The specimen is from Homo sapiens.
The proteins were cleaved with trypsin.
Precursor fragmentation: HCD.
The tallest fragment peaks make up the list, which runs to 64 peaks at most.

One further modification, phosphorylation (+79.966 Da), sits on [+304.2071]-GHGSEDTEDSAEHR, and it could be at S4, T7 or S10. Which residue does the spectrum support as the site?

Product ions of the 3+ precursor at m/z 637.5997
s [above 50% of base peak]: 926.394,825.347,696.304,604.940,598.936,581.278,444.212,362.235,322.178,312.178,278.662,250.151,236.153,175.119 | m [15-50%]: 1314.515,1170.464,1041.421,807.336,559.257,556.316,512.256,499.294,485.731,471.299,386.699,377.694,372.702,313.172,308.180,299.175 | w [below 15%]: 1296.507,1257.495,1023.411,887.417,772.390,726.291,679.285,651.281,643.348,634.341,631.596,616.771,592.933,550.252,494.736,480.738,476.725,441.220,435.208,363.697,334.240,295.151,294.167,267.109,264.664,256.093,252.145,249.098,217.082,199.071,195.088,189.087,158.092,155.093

A fit to b7^2 at 494.736, b8^2 at 559.257 and b9^2 at 616.771 is obtained with S10 and not with T7. Localization to S10 is in line with b4^2 at 322.178, b5^2 at 386.699 and b6^2 at 444.212; localization to S4 is not. Site assignment: S10 ([+304.2071]-GHGSEDTEDS[+79.9663]AEHR).

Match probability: 99%
Peak assignments: 158.092 (y1-NH3); 175.119 (y1); 189.087 (internal-SE-CO); 195.088 (internal-HG); 199.071 (internal-SE-H2O); 217.082 (internal-SE); 249.098 (internal-EH-H2O); 250.151 (b2^2); 267.109 (internal-EH); 278.662 (b3^2); 294.167 (y2-H2O); 295.151 (y2-NH3); 312.178 (y2); 313.172 (b4-H2O^2); 322.178 (b4^2); 334.240 (a1); 362.235 (b1); 377.694 (b5-H2O^2); 386.699 (b5^2); 435.208 (b6-H2O^2); 441.220 (y3); 444.212 (b6^2); 471.299 (a2); 485.731 (b7-H2O^2); 494.736 (b7^2); 499.294 (b2); 512.256 (y4); 550.252 (b8-H2O^2); 556.316 (b3); 559.257 (b8^2); 581.278 (y5-H3PO4); 604.940 (precursor-H3PO4^3); 616.771 (b9^2); 631.596 (precursor-H2O^3); 643.348 (b4); 651.281 (b10-H3PO4^2); 696.304 (y6-H3PO4); 726.291 (y13-H3PO4^2); 772.390 (b5); 825.347 (y7-H3PO4); 887.417 (b6); 926.394 (y8-H3PO4); 1041.421 (y9-H3PO4); 1170.464 (y10-H3PO4); 1257.495 (y11-H3PO4); 1314.515 (y12-H3PO4)